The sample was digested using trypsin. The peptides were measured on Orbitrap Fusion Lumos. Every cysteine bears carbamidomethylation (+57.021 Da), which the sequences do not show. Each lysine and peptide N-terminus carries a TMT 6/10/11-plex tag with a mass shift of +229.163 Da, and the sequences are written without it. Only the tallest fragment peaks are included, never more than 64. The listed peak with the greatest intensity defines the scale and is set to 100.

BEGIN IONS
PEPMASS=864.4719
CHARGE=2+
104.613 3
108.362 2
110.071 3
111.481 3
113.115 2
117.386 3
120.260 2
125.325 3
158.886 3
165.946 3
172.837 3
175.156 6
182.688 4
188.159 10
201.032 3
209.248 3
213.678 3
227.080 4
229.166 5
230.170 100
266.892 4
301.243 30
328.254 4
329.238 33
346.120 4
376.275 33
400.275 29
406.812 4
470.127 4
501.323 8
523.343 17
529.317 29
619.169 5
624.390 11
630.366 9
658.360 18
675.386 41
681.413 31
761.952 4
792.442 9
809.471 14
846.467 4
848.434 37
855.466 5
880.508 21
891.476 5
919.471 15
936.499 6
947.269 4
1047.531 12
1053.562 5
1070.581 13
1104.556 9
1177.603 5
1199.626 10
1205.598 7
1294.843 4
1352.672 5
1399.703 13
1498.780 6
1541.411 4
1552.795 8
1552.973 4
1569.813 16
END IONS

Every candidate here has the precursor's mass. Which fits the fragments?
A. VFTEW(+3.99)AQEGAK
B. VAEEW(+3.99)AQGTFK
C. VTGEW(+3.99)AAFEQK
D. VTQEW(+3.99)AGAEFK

B, peptide VAEEW(+3.99)AQGTFK.

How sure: fairly high
Peaks accounted for:
376.275 → y1
523.343 → y2
624.390 → y3
681.413 → y4
809.471 → y5
880.508 → y6
1070.581 → y7
1199.626 → y8
1399.703 → y10
329.238 → b1
400.275 → b2
529.317 → b3
658.360 → b4
848.434 → b5
919.471 → b6
1047.531 → b7
1104.556 → b8
1205.598 → b9
1352.672 → b10
792.442 → y5-17
1053.562 → y7-17
301.243 → a1
501.323 → a3
630.366 → a4
891.476 → a6
1177.603 → a9
855.466 → parent-18^2
230.170 → cleaved tag